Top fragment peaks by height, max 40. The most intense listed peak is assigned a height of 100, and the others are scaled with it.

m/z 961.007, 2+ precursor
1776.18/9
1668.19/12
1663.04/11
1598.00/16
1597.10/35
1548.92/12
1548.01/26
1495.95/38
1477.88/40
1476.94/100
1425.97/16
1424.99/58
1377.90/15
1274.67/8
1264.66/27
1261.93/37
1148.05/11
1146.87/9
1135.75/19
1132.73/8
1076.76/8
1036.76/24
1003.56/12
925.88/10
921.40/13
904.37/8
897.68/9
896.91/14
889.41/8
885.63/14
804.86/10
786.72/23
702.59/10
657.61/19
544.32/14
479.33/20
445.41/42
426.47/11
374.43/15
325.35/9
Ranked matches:
1. (+26.02)-NLATAYDNFVELVANLK - probable, 85%
Modified residues: an acetaldehyde adduct on the N-terminus
Calculated monoisotopic mass: 1919.9993 Da
Share of listed intensity explained: 82%
Bonds covered: 13 of 16
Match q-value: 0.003
Species: Homo sapiens
Neutral mass: 1919.999 Da
Order not fixed by the main ion series: N1-L2, N15-K17
Interpreted peaks: 374.43 is y3 | 445.41 is y4 | 544.32 is y5 | 657.61 is y6 | 786.72 is y7 | 885.63 is y8 | 1146.87 is y10 | 1261.93 is y11 | 1424.99 is y12 | 1495.95 is y13 | 1597.10 is y14 | 1668.19 is y15 | 325.35 is b3 | 426.47 is b4 | 889.41 is b8 | 1036.76 is b9 | 1135.75 is b10 | 1264.66 is b11 | 1377.90 is b12 | 1476.94 is b13 | 1548.01 is b14 | 479.33 is b5-H2O | 1425.97 is y12+i | 1477.88 is b13+i | 1548.92 is b14+i | 1598.00 is y14+i

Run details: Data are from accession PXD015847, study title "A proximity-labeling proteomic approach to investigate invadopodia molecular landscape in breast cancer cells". Source organism: Homo sapiens. Recorded for this sample: strain: MDA-MB-231; material: cells; extract: avidin pulldown of biotinylated proteins. The proteins were cleaved with trypsin. Run on LTQ Orbitrap Velos. The fragment scans are low resolution (about ±0.5 m/z).